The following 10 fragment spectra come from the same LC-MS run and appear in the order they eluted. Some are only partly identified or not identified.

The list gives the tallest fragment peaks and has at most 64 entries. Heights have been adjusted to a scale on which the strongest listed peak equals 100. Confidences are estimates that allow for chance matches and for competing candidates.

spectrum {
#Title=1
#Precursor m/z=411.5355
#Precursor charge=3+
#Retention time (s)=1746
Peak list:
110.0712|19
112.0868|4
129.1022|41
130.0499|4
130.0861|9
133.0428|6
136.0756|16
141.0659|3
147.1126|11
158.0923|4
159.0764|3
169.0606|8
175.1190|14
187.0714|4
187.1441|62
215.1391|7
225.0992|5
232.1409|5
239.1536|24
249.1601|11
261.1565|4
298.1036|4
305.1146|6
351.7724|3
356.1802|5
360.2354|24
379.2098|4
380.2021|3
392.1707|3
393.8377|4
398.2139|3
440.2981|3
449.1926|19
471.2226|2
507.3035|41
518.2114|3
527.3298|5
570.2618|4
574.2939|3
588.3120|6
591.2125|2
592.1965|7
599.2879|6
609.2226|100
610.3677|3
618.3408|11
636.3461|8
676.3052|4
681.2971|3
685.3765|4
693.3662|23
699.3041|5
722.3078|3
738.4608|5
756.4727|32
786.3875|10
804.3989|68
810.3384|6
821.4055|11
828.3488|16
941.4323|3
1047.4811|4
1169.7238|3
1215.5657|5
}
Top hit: KYIEEGN[+0.9840]HGGK - 0.90
Molecular formula: C53H81N15O19
Precursor mass error: +1.1 ppm
Fragment matches: 110.0712 is imm(H), 129.1022 is y1-H2O, 130.0861 is y1-NH3, 136.0756 is imm(Y), 147.1126 is y1, 261.1565 is y3, 380.2021 is y4-H2O, 398.2139 is y4, 471.2226 is y9++, 570.2618 is y6, 681.2971 is y7-H2O, 699.3041 is y7, 810.3384 is y8-H2O, 828.3488 is y8, 941.4323 is y9

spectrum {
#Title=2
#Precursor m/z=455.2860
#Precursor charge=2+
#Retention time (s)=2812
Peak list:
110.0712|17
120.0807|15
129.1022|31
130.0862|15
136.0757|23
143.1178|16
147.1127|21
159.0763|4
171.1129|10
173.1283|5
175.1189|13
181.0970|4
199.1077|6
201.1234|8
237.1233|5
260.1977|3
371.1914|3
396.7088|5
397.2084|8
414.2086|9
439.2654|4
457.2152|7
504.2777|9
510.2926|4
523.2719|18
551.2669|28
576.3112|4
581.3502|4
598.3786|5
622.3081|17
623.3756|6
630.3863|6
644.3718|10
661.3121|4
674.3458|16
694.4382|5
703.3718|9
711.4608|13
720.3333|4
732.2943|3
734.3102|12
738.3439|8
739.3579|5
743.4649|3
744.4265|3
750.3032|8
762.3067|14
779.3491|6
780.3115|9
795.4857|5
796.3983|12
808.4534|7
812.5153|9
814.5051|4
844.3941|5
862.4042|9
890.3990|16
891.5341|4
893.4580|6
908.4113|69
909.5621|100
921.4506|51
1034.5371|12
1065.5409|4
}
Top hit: PTLLGRPR - 0.80
Fragment matches: 171.1129 is a2, 175.1189 is y1, 181.0970 is b2-H2O, 199.1077 is b2, 581.3502 is y5-NH3, 598.3786 is y5, 694.4382 is y6-NH3, 711.4608 is y6, 795.4857 is y7-NH3, 812.5153 is y7, 909.5621 is prec

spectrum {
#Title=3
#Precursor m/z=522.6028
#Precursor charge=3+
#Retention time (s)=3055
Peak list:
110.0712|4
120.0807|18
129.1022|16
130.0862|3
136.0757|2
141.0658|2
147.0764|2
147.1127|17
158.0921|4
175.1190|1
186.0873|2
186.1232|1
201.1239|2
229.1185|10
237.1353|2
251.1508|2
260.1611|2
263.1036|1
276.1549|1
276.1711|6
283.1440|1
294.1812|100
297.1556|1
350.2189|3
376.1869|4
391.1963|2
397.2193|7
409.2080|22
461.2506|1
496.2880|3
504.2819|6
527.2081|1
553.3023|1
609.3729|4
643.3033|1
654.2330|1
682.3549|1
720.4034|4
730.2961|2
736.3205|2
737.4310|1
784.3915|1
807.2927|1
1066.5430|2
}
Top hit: NAEGKDDVQLVHIQ - 0.90
Molecular formula: C66H108N20O24
Precursor mass error: +1.3 ppm
Peptide ends: one end was not made by the enzyme
Fragment matches: 110.0712 is imm(H), 147.0764 is y1, 158.0921 is a2, 186.0873 is b2, 260.1611 is y2, 397.2193 is y3, 496.2880 is y4, 609.3729 is y5, 720.4034 is y6-NH3, 730.2961 is b7, 737.4310 is y6, 1066.5430 is y9

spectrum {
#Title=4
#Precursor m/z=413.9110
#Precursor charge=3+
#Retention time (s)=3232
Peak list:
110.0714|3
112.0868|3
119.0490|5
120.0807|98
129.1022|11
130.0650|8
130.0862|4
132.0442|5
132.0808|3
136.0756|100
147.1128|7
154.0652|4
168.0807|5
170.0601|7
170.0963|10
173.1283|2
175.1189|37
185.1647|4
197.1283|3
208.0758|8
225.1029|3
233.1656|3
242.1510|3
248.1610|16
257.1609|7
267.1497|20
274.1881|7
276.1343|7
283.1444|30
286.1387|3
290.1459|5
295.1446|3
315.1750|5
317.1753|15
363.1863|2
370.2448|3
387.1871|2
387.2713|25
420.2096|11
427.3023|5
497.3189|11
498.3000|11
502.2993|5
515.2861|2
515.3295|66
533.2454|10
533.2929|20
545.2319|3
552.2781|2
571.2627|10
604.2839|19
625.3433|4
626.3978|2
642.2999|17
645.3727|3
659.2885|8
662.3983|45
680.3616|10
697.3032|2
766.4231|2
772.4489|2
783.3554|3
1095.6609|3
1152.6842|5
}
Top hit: SGIRPNLDLVR - 0.90
Molecular formula: C53H94N18O16
Precursor mass error: +1.3 ppm
Peptide ends: one end was not made by the enzyme
Fragment matches: 112.0868 is imm(R-NH3), 175.1189 is y1, 257.1609 is y2-NH3, 274.1881 is y2, 370.2448 is y3-NH3, 387.2713 is y3, 502.2993 is y4, 625.3433 is b6, 1095.6609 is y9, 1152.6842 is y10

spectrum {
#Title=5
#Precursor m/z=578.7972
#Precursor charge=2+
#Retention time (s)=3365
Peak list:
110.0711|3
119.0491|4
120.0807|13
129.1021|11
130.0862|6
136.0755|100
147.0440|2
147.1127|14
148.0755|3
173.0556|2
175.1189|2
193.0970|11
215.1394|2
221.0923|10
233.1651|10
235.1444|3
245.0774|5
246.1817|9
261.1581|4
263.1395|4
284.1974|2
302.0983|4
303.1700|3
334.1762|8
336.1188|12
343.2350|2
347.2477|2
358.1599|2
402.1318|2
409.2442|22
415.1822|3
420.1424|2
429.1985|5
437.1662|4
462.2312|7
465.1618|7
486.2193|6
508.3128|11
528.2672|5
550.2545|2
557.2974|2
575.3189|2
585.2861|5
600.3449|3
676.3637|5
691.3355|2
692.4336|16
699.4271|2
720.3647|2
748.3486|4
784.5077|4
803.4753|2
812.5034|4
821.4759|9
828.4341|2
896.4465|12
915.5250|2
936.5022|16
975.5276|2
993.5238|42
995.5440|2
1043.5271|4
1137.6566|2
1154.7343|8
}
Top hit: LFGYTISNNK - 0.85
Molecular formula: C53H81N13O16
Precursor mass error: -10.9 ppm
Fragment matches: 120.0807 is imm(F), 129.1021 is y1-H2O, 130.0862 is y1-NH3, 136.0755 is imm(Y), 147.1127 is y1, 233.1651 is a2, 261.1581 is b2, 462.2312 is y4, 557.2974 is y5-H2O, 575.3189 is y5, 676.3637 is y6, 896.4465 is b8, 1043.5271 is y9

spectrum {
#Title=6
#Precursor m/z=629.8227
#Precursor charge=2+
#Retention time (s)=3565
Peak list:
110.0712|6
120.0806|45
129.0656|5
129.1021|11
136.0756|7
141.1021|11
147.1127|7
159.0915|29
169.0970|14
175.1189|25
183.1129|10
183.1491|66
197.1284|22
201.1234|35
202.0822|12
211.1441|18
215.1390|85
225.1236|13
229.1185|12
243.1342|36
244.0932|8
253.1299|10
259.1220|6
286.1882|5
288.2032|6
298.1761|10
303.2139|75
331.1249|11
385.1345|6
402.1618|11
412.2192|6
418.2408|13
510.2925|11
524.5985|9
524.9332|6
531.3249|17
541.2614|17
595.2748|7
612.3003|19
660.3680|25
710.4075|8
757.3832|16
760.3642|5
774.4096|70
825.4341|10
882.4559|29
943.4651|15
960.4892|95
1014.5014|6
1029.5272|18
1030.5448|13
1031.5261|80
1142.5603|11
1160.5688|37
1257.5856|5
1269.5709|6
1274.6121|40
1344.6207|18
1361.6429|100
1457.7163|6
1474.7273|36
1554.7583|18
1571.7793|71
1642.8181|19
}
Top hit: EVFGDTVSYLK isolated at M+1 - 0.90
Molecular formula: C58H88N12O19
Fragment matches: 120.0806 is imm(F), 129.1021 is y1-H2O, 136.0756 is imm(Y), 147.1127 is y1, 201.1234 is a2, 229.1185 is b2, 510.2925 is y4, 710.4075 is y6, 825.4341 is y7, 882.4559 is y8, 1029.5272 is y9

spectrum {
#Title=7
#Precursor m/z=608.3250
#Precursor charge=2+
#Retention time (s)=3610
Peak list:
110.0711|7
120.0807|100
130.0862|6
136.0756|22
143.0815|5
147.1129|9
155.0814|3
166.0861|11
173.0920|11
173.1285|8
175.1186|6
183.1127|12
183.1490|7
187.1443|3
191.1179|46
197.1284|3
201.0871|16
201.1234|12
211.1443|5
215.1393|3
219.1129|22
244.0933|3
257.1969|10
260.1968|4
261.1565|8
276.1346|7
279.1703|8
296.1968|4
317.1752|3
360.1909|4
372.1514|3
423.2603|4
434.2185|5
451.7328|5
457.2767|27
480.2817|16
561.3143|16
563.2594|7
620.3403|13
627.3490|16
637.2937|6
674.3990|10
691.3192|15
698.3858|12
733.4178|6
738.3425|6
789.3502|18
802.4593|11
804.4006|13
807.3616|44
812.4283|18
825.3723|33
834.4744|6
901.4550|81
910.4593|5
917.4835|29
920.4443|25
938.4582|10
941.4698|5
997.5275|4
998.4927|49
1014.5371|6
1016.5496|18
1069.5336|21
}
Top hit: AFYTLYPVNK - 0.99
Molecular formula: C60H86N12O15
Precursor mass error: +1.6 ppm
Peptide ends: one end was not made by the enzyme
Fragment matches: 120.0807 is imm(F), 130.0862 is y1-NH3, 136.0756 is imm(Y), 147.1129 is y1, 191.1179 is a2, 219.1129 is b2, 261.1565 is y2, 360.1909 is internal YPV, 457.2767 is y4, 620.3403 is y5, 733.4178 is y6, 834.4744 is y7, 997.5275 is y8, 1069.5336 is b9

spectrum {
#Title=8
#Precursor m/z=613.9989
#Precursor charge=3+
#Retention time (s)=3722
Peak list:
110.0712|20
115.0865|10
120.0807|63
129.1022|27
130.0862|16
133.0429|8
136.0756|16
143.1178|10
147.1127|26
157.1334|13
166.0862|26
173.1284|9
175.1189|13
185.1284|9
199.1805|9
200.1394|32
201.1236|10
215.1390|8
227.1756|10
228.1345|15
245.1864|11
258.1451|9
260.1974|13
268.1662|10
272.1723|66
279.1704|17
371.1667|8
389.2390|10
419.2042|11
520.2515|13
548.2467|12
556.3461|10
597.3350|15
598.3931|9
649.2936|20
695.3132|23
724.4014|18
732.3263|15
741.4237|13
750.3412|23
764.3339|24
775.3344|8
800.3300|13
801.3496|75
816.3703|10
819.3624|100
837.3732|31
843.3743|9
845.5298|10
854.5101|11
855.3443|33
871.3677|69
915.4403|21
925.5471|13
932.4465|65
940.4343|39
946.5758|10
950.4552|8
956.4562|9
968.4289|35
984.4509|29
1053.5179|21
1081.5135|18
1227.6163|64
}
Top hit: NISDTVGEVAIQGPLAQK - 0.90
Molecular formula: C79H134N22O28
Precursor mass error: +0.6 ppm
Peptide ends: one end was not made by the enzyme
Fragment matches: 129.1022 is y1-H2O, 130.0862 is y1-NH3, 147.1127 is y1, 200.1394 is a2, 228.1345 is b2, 258.1451 is y2-NH3, 556.3461 is y5, 597.3350 is y12-NH3++, 724.4014 is y7-NH3, 741.4237 is y7, 816.3703 is b8, 854.5101 is y8, 915.4403 is b9, 925.5471 is y9, 1227.6163 is b12

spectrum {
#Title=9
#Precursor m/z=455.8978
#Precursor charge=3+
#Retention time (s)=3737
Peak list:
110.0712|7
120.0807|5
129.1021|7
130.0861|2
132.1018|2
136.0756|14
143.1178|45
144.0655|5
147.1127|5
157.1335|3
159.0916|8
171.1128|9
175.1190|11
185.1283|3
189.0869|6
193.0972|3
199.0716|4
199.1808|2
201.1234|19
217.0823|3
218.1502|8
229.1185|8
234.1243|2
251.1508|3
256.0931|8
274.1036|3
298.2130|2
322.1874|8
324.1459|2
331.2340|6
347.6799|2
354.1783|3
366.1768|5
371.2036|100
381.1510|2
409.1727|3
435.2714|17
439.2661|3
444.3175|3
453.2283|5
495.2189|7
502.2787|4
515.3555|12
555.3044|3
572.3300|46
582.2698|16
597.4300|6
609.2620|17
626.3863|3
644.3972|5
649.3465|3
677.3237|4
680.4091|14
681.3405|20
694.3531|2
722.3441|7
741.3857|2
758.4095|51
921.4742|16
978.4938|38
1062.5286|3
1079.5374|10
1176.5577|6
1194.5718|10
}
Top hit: AVDTGYWHLFR isolated at M+1 - 0.99
Molecular formula: C65H89N17O16
Fragment matches: 110.0712 is imm(H), 120.0807 is imm(F), 136.0756 is imm(Y), 143.1178 is a2, 159.0916 is imm(W), 171.1128 is b2, 175.1190 is y1, 189.0869 is internal DT-CO, 199.0716 is internal DT-H2O, 217.0823 is internal DT, 251.1508 is internal HL, 256.0931 is internal DTG-H2O, 274.1036 is internal DTG, 322.1874 is y2, 324.1459 is internal WH, 435.2714 is y3, 555.3044 is y4-NH3, 572.3300 is y4, 741.3857 is y5-NH3, 758.4095 is y5, 921.4742 is y6, 978.4938 is y7, 1079.5374 is y8, 1176.5577 is y9-H2O, 1194.5718 is y9

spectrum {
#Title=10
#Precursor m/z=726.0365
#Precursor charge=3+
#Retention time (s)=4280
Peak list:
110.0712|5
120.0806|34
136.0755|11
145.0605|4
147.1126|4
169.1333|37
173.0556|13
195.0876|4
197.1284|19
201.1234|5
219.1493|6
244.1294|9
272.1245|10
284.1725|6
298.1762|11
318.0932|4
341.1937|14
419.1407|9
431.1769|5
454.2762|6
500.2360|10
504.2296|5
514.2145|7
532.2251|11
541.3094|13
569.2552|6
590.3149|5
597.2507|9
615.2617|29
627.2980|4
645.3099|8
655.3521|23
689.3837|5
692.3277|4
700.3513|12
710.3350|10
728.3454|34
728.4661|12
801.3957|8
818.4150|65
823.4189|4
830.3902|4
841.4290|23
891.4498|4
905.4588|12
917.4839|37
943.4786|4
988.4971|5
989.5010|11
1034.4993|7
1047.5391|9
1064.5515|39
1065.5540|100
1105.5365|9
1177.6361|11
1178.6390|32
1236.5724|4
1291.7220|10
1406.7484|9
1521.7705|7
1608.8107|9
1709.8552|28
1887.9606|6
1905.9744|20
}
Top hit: DGVPVTSDDLIFVYNSIGHK - 0.99
Molecular formula: C98H150N24O32
Precursor mass error: +1.3 ppm
Peptide ends: one end was not made by the enzyme
Fragment matches: 110.0712 is imm(H), 120.0806 is imm(F), 136.0755 is imm(Y), 145.0605 is a2, 147.1126 is y1, 173.0556 is b2, 244.1294 is a3, 272.1245 is b3, 284.1725 is y2, 298.1762 is internal PVT, 318.0932 is internal SDD, 341.1937 is y3, 419.1407 is internal TSDD, 431.1769 is internal SDDL, 454.2762 is y4, 500.2360 is internal PVTSD, 541.3094 is y5, 615.2617 is internal PVTSDD, 655.3521 is y6, 801.3957 is y7-NH3, 818.4150 is y7, 917.4839 is y8, 1064.5515 is y9, 1177.6361 is y10, 1887.9606 is y17-NH3

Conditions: The protein sample was treated with trypsin for digestion. The instrument used was Orbitrap Exploris 480.